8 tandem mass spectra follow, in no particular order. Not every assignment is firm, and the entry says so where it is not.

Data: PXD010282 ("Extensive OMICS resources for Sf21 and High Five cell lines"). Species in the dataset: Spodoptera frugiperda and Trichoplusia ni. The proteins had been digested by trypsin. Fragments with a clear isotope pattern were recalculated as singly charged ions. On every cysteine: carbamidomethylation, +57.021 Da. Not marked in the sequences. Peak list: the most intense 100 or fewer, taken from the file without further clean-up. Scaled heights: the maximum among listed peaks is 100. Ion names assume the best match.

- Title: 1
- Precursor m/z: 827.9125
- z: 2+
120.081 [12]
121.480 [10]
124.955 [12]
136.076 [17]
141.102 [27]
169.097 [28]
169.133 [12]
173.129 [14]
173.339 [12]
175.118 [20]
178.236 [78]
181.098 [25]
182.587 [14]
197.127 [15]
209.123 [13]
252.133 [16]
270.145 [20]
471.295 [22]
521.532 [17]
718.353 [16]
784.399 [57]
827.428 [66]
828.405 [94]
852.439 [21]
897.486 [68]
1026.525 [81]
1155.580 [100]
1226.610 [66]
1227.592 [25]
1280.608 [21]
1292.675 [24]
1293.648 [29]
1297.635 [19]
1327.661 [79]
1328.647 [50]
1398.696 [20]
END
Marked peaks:
ion	m/z
y1 +R	175.118
y6	784.399
y7 +L	897.486
y8 +E	1026.525
y9 +E	1155.580
y10 +A	1226.610
y11 +T	1327.661
y12 +A	1398.696
b12-H2O	1227.592
PA-CO internal	141.102
PA internal	169.097
PAT-H2O internal	252.133
PAT internal	270.145
imm F	120.081
imm Y	136.076
ID: ASPATAEELFVEYAR isolated at M+1 (prob. 0.99)

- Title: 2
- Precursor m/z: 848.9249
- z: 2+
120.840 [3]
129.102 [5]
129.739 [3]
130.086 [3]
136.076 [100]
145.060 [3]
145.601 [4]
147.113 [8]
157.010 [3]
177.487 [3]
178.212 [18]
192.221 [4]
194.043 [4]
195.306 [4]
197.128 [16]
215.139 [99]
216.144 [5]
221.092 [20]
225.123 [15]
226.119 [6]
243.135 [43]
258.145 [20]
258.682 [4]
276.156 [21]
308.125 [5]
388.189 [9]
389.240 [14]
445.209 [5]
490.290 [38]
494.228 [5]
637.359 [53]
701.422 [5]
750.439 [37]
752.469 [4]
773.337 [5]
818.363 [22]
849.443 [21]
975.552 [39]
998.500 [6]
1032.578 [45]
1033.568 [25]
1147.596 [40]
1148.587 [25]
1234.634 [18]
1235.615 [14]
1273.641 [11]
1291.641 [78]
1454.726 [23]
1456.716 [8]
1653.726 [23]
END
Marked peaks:
ion	m/z
y1 +K	147.113
y2 +E	276.156
y3 +I	389.240
y4 +T	490.290
y5 +F	637.359
y6 +L	750.439
y8 +PQ	975.552
y9 +G	1032.578
y10 +N(+0.98)	1147.596
y11 +S	1234.634
y12 +G	1291.641
y13 +Y	1454.726
b2 +EL	243.135
y1-H2O	129.102
y1-NH3	130.086
y2-H2O	258.145
y12-H2O	1273.641
b2-H2O	225.123
b3-H2O	388.189
b4-H2O	445.209
a2	215.139
GS internal	145.060
YG internal	221.092
PQ internal	226.119
YGS internal	308.125
imm Y	136.076
a2 isotope	216.144
ID: ELYGSN(+0.98)GPQLFTIEK (prob. 0.99)

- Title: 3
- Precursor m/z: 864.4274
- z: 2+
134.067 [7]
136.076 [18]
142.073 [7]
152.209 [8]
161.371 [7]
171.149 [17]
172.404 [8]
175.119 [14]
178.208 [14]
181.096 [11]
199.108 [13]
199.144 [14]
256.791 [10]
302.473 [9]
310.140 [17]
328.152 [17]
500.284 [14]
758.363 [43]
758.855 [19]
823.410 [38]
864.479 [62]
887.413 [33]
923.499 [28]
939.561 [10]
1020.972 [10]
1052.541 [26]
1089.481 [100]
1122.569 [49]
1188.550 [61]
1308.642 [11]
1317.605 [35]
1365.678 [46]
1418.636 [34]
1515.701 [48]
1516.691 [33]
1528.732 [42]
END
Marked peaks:
ion	m/z
y1 +R	175.119
y4 +PVE	500.284
y6 +EE	758.363
y7 +E	887.413
y8 +W(+15.99)	1089.481
y9 +V	1188.550
y10 +E	1317.605
y11 +T	1418.636
y12 +P	1515.701
PT-H2O internal	181.096
PT internal	199.108
PTE-H2O internal	310.140
PTE internal	328.152
ID: LVPTEVW(+15.99)EEEPVER (prob. 0.90)

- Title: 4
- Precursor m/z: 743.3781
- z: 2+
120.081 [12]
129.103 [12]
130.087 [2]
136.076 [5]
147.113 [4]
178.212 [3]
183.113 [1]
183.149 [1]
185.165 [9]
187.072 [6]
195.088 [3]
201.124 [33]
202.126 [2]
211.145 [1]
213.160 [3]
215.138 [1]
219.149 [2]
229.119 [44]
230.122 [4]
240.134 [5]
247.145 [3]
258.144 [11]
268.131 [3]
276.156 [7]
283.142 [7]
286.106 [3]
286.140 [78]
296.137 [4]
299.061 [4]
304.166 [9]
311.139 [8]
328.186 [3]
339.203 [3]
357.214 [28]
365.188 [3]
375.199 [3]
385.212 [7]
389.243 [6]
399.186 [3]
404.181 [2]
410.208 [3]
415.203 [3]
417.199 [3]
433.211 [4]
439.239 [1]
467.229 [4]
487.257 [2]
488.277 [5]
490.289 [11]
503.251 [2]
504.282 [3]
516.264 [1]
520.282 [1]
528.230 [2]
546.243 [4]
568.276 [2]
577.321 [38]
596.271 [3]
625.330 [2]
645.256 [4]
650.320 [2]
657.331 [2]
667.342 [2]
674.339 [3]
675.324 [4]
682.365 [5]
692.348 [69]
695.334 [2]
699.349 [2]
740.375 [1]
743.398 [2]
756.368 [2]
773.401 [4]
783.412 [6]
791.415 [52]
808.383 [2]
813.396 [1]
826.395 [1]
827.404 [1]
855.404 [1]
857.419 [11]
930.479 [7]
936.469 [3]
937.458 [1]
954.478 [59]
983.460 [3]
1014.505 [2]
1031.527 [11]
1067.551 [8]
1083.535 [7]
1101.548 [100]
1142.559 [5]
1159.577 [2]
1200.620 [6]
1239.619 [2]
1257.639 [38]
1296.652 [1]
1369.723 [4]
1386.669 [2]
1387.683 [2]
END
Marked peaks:
ion	m/z
y1 +K	147.113
y2 +E	276.156
y3 +L	389.243
y4 +T	490.289
y5 +S	577.321
y6 +N(+0.98)	692.348
y7 +V	791.415
y8 +Y	954.478
y9 +F	1101.548
y10 +V	1200.620
y11 +G	1257.639
y12 +E	1386.669
b2 +VE	229.119
b3 +G	286.140
b4 +V	385.212
b6 +FY	695.334
y1-H2O	129.103
y1-NH3	130.087
y6-H2O	674.339
y6-NH3	675.324
y7-H2O	773.401
y8-H2O	936.469
y8-NH3	937.458
y9-H2O	1083.535
y11-H2O	1239.619
b3-H2O	268.131
a2	201.124
a3	258.144
a4	357.214
a6	667.342
EG internal	187.072
TL internal	215.138
VF-CO internal	219.149
VF internal	247.145
FY-CO internal	283.142
GVF internal	304.166
FY internal	311.139
VFY internal	410.208
N(+0.98)STL internal	417.199
EGVF internal	433.211
GVFY internal	467.229
imm F	120.081
imm Y	136.076
a2 isotope	202.126
b2 isotope	230.122
y12 isotope	1387.683
ID: VEGVFYVN(+0.98)STLEK (prob. 0.99)

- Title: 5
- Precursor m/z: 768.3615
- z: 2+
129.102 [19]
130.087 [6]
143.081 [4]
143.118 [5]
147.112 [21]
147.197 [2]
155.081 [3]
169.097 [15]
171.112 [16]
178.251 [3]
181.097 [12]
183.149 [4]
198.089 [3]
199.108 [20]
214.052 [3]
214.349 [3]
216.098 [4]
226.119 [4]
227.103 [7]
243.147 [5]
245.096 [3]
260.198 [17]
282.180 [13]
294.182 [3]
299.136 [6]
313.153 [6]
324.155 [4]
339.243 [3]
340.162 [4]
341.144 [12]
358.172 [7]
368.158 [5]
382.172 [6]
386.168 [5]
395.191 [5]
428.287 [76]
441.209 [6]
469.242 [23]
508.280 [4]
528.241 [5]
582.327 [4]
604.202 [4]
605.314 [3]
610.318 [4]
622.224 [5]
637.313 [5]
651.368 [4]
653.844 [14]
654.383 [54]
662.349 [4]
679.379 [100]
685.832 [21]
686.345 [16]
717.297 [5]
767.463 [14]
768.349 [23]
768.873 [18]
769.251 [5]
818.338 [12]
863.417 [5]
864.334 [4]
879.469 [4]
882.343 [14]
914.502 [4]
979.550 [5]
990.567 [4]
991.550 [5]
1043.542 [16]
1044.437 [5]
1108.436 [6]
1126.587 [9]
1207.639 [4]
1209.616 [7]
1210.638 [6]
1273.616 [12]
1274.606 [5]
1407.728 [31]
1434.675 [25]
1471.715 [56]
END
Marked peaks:
ion	m/z
y1 +K	147.112
y2 +I	260.198
y4 +PA	428.287
y6 +PE	654.383
y8 +M(+15.99)L	914.502
y9 +E	1043.542
y12 +PMM(+31.99)	1434.675
b2 +TP	199.108
b5 +MM(+31.99)E	622.224
b7 +M(+15.99)L	882.343
b9 +PE	1108.436
y1-H2O	129.102
y1-NH3	130.087
y9-CH4SO	979.550
y11-CH4SO	1273.616
b2-H2O	181.097
b5-H2O	604.202
b7-CH4SO	818.338
b7-H2O	864.334
b9-CH4SO	1044.437
a2	171.112
PAI internal	282.180
PEP internal	324.155
PEPA internal	395.191
PEPAI internal	508.280
ID: TPMM(+31.99)EM(+15.99)LPEPAIK (prob. 0.75) / TPM(+31.99)MEM(+15.99)LPEPAIK (prob. 0.15)

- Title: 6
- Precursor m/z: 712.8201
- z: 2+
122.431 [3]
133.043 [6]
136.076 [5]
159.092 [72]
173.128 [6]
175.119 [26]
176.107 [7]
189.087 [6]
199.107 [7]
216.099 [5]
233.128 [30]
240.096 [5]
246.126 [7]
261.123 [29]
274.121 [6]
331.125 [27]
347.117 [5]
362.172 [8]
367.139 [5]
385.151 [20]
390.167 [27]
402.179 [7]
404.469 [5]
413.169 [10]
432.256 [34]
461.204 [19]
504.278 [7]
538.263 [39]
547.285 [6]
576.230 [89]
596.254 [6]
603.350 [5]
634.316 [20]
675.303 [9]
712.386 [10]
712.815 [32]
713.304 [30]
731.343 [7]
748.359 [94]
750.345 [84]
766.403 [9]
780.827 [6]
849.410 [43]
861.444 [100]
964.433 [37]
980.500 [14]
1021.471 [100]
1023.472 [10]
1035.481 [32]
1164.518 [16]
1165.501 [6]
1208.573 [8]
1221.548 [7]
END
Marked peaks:
ion	m/z
y1 +R	175.119
y4 +GTV	432.256
y5 +D	547.285
y6 +S	634.316
y7 +N	748.359
y8 +L	861.444
y9 +C	1021.471
b3-H2O	385.151
a2	189.087
SW internal	274.121
WC internal	347.117
imm C(cam)	133.043
imm W	159.092
ID: ESWCLNSDGTVR isolated at M+1 (prob. 0.99)

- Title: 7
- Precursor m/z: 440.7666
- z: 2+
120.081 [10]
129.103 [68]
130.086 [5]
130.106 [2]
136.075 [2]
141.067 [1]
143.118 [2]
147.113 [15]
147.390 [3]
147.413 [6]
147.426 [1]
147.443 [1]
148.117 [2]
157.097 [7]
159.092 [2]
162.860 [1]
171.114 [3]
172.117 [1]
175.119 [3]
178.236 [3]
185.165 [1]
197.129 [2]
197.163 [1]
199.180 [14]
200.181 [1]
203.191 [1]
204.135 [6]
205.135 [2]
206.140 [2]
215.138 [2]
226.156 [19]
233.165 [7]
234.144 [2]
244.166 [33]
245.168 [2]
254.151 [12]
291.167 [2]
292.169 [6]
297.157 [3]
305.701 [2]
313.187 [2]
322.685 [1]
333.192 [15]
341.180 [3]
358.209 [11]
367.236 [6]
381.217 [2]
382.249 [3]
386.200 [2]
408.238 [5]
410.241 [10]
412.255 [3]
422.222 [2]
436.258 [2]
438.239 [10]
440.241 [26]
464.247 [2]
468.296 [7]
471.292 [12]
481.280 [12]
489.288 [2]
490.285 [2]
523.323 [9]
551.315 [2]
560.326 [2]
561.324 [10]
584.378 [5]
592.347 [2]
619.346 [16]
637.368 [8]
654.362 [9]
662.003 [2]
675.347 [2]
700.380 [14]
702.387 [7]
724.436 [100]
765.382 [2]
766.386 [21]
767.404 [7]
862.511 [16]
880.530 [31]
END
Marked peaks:
ion	m/z
y1 +K	147.113
y2 +P	244.166
y3 +N	358.209
y4 +I	471.292
y5 +I	584.378
y7 +GT(-18.01)	724.436
y8 2+ +V	412.255
b2 +GV	157.097
b4 +GT(-18.01)	297.157
b5 +I	410.241
b6 +I	523.323
b7 +N	637.368
y1-NH3	130.086
y2-H2O	226.156
y3-NH3	341.180
a2	129.103
parent	880.530
GT(-18.01) internal	141.067
T(-18.01)I internal	197.129
GT(-18.01)I internal	254.151
GT(-18.01)II internal	367.236
a2 isotope	130.106
y2 isotope	245.168
ID: GVGT(-18.01)IINPK (prob. 0.90)

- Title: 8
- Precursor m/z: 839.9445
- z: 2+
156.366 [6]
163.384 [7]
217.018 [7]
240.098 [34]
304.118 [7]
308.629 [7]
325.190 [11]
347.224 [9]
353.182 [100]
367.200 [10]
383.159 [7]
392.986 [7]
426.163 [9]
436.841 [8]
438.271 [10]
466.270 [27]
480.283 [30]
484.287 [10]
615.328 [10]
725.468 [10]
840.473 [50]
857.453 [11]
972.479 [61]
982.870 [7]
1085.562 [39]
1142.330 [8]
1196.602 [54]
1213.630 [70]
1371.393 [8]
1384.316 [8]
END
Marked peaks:
ion	m/z
y3 +SIK	347.224
y4 +H	484.287
y5 +M	615.328
y7 +EL	857.453
y8 +D	972.479
y9 +I	1085.562
y10 +Q	1213.630
b2 +(-18.01)-EQ	240.098
b3 +L	353.182
b4 +I	466.270
y10-NH3	1196.602
a3	325.190
a4	438.271
ID: (-18.01)-EQLIQIDELMHSIK (prob. 0.75) / none of these (prob. 0.25)